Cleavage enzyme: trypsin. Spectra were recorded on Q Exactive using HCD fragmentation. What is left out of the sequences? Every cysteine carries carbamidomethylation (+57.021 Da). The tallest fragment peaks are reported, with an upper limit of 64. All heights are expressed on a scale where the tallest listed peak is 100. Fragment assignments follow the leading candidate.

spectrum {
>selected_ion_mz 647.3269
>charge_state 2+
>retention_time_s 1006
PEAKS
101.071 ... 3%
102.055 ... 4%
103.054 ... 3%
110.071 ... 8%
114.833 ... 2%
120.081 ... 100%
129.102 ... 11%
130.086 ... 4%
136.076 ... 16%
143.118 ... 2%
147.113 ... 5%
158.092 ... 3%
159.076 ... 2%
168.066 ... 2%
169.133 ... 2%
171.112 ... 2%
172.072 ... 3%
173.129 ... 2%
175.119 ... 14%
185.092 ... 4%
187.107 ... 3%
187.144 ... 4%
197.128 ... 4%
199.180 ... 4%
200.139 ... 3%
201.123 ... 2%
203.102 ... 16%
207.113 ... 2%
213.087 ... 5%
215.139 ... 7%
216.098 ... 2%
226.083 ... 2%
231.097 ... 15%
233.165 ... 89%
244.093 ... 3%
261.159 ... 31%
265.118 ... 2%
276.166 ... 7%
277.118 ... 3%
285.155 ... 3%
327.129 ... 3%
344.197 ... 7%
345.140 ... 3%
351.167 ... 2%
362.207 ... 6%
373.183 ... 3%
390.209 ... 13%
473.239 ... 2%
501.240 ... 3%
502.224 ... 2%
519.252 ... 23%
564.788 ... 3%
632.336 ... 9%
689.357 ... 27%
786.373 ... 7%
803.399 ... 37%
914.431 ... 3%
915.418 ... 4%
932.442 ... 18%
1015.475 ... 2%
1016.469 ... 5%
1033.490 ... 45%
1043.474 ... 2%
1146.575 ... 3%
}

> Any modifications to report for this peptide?
No, none.

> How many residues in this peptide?
Number of residues: 11.

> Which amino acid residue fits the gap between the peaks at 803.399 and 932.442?
Delta = 129.043; match: glutamate (E) (residue mass 129.043).

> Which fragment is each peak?
y1+: 175.119
y2+: 276.166
y3+: 390.209
y4+: 519.252
y5+: 632.336
y6+: 689.357
y7+: 803.399
y8+: 932.442
y9+: 1033.490
y10+: 1146.575
b2+: 261.159
b3+: 362.207
y1-NH3+: 158.092
y3-NH3+: 373.183
y4-H2O+: 501.240
y4-NH3+: 502.224
y7-NH3+: 786.373
y8-H2O+: 914.431
y8-NH3+: 915.418
y9-H2O+: 1015.475
y9-NH3+: 1016.469
y10-H2O++: 564.788
b3-H2O+: 344.197
b4-H2O+: 473.239
a2+: 233.165
int GI-CO: 143.118
int GI: 171.112
int NG: 172.072
int LT-CO: 187.144
int LT-H2O: 197.128
int TE-CO: 203.102
int TE-H2O: 213.087
int LT: 215.139
int NT: 216.098
int EN-H2O: 226.083
int TE: 231.097
int EN: 244.093
int NGI: 285.155
int TEN-H2O: 327.129
int TEN: 345.140
Imm-E: 102.055
Imm-F: 120.081

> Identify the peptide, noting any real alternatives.
FLTENGIENTR (99%)

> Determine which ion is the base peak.
Identity of m/z 120.081: Imm-F - the immonium ion of phenylalanine.

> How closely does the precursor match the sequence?
That is an error of +2.4 ppm, since the calculated m/z is 647.3253.

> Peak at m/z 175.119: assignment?
The peak at m/z 175.119 is assigned to y1+, which represents the last residue (R), charge 1+.